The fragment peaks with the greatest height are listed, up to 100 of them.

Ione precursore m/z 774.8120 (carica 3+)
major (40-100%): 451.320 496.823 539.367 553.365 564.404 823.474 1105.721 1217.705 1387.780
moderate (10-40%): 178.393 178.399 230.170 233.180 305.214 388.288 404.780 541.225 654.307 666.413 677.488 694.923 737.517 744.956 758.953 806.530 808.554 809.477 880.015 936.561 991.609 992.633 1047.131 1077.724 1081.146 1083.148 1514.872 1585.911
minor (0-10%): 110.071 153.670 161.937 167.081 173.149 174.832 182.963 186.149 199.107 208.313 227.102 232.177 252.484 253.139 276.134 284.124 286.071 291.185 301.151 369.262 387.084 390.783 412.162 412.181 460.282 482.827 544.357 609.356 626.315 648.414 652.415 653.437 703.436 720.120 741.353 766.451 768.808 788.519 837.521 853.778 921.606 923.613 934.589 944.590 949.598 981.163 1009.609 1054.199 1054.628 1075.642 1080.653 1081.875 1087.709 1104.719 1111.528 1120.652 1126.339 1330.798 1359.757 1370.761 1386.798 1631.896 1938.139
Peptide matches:
* (+304.21)-K(+304.21)APSLPEGQEIIK(+304.21) - 0.99
Intensity explained: 62%; Backbone bonds with an ion: 11 of 12; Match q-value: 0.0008; From protein: Dihydroxy-acid dehydratase, mitochondrial (ILV3, P39522); Protein positions: 381-393; Taxon: Saccharomyces cerevisiae; Neutral mass: 2321.414 Da
Annotation: 199.107 int. PE-CO | 227.102 int. PE | 284.124 int. PEG | 305.214 intact tag | 369.262 b1++ | 404.780 b2++ | 412.181 int. PEGQ | 451.320 y1 | 496.823 b4++ | 541.225 int. PEGQE | 544.357 b5-H2O++ | 553.365 b5++ | 564.404 y2 | 609.356 y8++ | 654.307 int. PEGQEI | 666.413 b7++ | 677.488 y3 | 694.923 b8++ | 737.517 b1 | 758.953 b9++ | 768.808 parent-H2O+++ | 788.519 y4-H2O | 806.530 y4 | 808.554 b2 | 823.474 b10++ | 880.015 b11++ | 934.589 y5 | 936.561 b12++ | 991.609 y6 | 992.633 b4 | 1077.724 a5 | 1087.709 b5-H2O | 1105.721 b5 | 1120.652 y7 | 1217.705 y8 | 1330.798 y9 | 1514.872 y11 | 1585.911 y12

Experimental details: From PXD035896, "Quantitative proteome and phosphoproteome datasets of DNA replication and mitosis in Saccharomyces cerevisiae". The origin of the sample is Saccharomyces cerevisiae. The study profiles proteome and phosphoproteome changes during S-phase progression and mitotic arrest in budding yeast. Triplicate cultures were synchronized in G1 with alpha factor and released into fresh medium (harvested at 30 and 40 min, early and late S-phase) or into nocodazole (harvested at 90 min, mitotic arrest). Samples were multiplexed with TMT isobaric tags. Sample conditions: strain: W303; material: cells; genotype: wild type; medium: YEPD (yeast extract, peptone, glucose); method: TMT isobaric labelling. Proteolytic enzyme: trypsin. Fragmentation used: HCD.